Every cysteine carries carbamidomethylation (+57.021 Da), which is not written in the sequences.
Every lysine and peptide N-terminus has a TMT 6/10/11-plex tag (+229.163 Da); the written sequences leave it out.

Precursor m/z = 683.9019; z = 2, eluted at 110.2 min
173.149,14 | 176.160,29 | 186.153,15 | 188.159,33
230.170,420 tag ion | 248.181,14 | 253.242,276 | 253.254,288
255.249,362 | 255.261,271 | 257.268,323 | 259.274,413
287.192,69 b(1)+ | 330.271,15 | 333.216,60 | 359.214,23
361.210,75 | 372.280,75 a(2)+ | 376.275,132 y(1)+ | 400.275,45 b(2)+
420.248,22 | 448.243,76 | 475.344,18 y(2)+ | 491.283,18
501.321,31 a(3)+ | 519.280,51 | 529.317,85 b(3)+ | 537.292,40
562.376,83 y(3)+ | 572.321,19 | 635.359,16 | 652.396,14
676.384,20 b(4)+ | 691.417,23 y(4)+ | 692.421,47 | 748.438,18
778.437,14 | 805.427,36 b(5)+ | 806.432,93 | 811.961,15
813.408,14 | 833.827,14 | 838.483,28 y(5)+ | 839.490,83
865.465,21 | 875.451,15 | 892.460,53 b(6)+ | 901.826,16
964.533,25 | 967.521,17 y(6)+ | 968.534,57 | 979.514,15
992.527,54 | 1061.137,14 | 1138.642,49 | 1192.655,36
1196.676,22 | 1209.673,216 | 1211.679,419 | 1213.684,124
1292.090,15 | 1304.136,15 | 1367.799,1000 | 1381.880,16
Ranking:
1. GIEFESVK (90%)
Modifications: only the fixed ones
Formula: C57[13C]8H105N11[15N]2O18
Calculated monoisotopic mass: 1365.7910 Da
Mass error: -1.3 ppm
Matched intensity: 19%
Neutral mass: 1365.789 Da

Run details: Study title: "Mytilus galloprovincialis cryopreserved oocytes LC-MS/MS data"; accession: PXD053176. The biological material was derived from Mytilus galloprovincialis. Conditions of this sample: material: oocytes; multiplexed conditions: seawater control, DMSO 1.5 M, ethylene glycol 1.5 M, each cryoprotectant with flash freezing or monitored slow freezing; fraction: 5. Digestion was done with trypsin. Data acquired on LTQ Orbitrap Elite.